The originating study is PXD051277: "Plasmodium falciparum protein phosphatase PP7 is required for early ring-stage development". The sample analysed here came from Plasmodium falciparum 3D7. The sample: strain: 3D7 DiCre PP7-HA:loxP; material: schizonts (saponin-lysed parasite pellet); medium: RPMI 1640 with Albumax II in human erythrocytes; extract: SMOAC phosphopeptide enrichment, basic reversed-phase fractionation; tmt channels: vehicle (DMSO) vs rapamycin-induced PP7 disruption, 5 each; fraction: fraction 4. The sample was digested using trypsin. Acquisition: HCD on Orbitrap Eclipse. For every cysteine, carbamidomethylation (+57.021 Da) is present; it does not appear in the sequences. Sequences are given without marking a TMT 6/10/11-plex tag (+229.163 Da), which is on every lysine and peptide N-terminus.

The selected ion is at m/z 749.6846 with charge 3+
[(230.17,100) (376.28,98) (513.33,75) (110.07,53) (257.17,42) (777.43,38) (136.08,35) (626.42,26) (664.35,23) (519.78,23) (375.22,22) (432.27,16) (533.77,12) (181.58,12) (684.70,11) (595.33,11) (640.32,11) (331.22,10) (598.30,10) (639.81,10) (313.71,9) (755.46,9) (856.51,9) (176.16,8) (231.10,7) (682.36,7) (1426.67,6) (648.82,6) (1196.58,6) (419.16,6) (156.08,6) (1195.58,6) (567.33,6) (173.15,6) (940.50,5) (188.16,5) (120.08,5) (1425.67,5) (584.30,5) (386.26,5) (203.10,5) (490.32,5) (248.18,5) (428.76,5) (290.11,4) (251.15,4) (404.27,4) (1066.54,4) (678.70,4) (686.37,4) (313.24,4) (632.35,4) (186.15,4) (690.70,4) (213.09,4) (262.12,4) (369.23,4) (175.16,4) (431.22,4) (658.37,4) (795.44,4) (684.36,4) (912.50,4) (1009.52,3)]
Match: TTYSLY(ph)S(ph)GETELHK (leaning); or TTYS(ph)LYS(ph)GETELHK (doubtful)
Positional isomers that this scan does not fully resolve.
Protein: DNA topoisomerase 1 (PF3D7_0510500, Q8I3Z9) | Protein positions: 592-605 | Protein's organism: Plasmodium falciparum
Peak assignments, taking the likeliest candidate: 376.28 is y1 +K; 513.33 is y2 +H; 257.17 is y2(2+); 626.42 is y3 +L; 313.71 is y3(2+); 755.46 is y4 +E; 856.51 is y5 +T; 428.76 is y5(2+); 331.22 is b1 +T; 432.27 is b2 +T; 595.33 is b3 +Y; 682.36 is b4 +S; 795.44 is b5 +L; 369.23 is y4-18(2+); 664.35 is b4-18; 777.43 is b5-18; 404.27 is a2; 567.33 is a3; 203.10 is internal-ET-28; 213.09 is internal-ET-18; 231.10 is internal-ET; 251.15 is internal-LH; 110.07 is imm H; 136.08 is imm Y; 230.17 is whole tag